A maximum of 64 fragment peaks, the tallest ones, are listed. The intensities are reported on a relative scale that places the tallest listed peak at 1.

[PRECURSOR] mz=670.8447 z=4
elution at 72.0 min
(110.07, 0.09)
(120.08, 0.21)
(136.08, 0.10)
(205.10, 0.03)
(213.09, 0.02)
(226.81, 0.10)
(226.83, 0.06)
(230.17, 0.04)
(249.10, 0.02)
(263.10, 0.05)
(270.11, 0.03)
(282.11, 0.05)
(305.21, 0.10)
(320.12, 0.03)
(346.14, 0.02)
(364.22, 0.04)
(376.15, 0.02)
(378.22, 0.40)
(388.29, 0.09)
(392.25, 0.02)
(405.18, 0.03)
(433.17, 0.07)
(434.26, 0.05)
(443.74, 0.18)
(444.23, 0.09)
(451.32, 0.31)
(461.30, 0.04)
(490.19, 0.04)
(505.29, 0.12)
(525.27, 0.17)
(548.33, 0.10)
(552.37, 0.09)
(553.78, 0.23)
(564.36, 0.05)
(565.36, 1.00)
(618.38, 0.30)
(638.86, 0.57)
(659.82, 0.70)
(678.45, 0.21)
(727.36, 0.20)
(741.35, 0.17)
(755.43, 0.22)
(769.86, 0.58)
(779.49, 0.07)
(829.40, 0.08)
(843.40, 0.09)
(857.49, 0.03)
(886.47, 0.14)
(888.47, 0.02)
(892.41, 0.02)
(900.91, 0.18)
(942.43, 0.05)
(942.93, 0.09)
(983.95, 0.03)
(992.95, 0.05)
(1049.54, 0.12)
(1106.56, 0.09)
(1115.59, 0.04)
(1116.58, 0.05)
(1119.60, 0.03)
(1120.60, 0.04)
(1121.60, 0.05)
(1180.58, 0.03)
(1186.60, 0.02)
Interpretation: [+304.2071]-EAIHMYGPDYGFDTTINK[+304.2071] (prob. 0.99)
Modifications: a TMTpro tag on the N-terminus and a TMTpro tag on K18; Precursor error: -0.1 ppm; Cleavages seen: 16 of 17
Ion assignments:
m/z 110.07: imm H
m/z 120.08: imm F
m/z 136.08: imm Y
m/z 205.10: GF internal
m/z 213.09: PD internal
m/z 263.10: FD internal
m/z 270.11: GPD internal
m/z 305.21: tag ion
m/z 320.12: GFD internal
m/z 376.15: PDY internal
m/z 378.22: b4++
m/z 433.17: YGPD internal
m/z 434.26: b1+
m/z 443.74: b5++
m/z 451.32: y1+
m/z 505.29: b2+
m/z 525.27: b6++
m/z 548.33: y2-NH3+
m/z 553.78: b7++
m/z 565.36: y2+
m/z 618.38: b3+
m/z 659.82: b9++
m/z 678.45: y3+
m/z 741.35: b10++
m/z 755.43: b4+
m/z 769.86: b11++
m/z 779.49: y4+
m/z 843.40: b12++
m/z 886.47: b5+
m/z 900.91: b13++
m/z 942.43: b14-H2O++
m/z 942.93: b14-H2O++ M+1
m/z 992.95: b15-H2O++
m/z 1049.54: b6+
m/z 1106.56: b7+

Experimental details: Digestion of the proteins employed trypsin. Measured on Orbitrap Fusion Lumos.